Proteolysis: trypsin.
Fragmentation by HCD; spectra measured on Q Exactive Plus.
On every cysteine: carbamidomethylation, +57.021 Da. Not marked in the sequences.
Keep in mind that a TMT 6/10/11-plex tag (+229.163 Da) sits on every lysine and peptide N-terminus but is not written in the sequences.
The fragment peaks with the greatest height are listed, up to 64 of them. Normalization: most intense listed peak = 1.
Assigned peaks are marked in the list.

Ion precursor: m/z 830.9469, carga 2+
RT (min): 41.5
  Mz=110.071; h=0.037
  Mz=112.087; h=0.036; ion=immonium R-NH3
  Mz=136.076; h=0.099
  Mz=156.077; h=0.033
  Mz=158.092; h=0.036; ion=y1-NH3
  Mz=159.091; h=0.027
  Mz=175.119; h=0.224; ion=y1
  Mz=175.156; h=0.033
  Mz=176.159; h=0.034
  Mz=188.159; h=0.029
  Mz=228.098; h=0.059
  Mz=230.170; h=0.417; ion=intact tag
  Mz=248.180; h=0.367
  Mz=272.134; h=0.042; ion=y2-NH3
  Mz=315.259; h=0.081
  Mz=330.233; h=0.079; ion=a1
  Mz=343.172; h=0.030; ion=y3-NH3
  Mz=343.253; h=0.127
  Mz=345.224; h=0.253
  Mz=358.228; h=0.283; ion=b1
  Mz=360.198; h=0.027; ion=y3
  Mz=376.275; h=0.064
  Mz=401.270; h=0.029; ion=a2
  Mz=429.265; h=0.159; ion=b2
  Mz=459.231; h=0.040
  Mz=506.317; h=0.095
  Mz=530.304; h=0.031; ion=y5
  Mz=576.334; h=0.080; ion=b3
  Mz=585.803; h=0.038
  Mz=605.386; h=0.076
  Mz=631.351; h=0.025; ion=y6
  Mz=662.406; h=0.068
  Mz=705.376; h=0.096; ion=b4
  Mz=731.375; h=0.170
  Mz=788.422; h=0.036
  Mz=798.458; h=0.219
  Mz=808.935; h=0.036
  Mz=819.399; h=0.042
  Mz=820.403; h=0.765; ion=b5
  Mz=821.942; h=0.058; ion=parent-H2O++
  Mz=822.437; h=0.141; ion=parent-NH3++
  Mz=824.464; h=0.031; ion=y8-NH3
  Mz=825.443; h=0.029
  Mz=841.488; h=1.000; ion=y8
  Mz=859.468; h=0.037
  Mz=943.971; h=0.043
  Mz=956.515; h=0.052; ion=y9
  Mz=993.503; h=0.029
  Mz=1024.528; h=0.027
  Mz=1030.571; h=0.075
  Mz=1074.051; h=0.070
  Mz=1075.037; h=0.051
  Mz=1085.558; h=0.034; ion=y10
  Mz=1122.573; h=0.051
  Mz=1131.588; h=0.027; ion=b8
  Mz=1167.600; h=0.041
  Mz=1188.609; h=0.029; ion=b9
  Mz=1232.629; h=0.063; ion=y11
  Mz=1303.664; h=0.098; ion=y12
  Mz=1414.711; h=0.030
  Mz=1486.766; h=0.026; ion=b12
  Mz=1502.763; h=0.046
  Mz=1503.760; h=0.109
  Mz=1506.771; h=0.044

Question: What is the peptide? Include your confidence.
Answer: QAFEDPLTGLANR
Estimated confidence: 99%
Runners-up: none close

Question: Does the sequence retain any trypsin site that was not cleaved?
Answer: No.